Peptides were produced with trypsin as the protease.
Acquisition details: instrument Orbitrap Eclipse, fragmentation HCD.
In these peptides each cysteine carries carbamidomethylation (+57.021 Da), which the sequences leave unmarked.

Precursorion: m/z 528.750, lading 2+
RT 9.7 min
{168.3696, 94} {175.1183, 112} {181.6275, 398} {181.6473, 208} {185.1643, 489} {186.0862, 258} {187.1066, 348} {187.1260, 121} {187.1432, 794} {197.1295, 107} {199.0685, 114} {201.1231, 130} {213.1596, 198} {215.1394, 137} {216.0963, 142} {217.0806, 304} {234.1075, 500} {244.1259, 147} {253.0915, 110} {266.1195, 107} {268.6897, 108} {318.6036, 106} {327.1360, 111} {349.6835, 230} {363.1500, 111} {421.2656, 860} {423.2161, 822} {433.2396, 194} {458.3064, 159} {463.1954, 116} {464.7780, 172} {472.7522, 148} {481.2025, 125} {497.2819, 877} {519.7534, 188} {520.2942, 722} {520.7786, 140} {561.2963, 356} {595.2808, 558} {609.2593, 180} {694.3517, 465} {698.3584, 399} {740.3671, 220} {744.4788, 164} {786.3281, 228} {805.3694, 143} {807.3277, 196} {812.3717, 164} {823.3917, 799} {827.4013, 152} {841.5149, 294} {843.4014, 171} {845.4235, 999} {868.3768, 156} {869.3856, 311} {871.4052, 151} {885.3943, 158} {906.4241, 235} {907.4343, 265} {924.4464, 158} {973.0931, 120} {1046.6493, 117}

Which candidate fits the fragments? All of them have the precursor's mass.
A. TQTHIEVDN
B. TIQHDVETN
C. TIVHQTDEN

Candidate B.

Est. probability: 0.98
Fragment annotation: 823.39 b7 | 187.14 a2 | 595.28 b5 | 234.11 y2 | 694.35 b6 | 217.08 y2-NH3 | 907.43 b8-H2O M+1 | 906.42 b8-H2O | 924.45 b8 | 216.10 y2-H2O | 215.14 b2 | 481.20 int(HDVE) | 363.15 y3 | 197.13 b2-H2O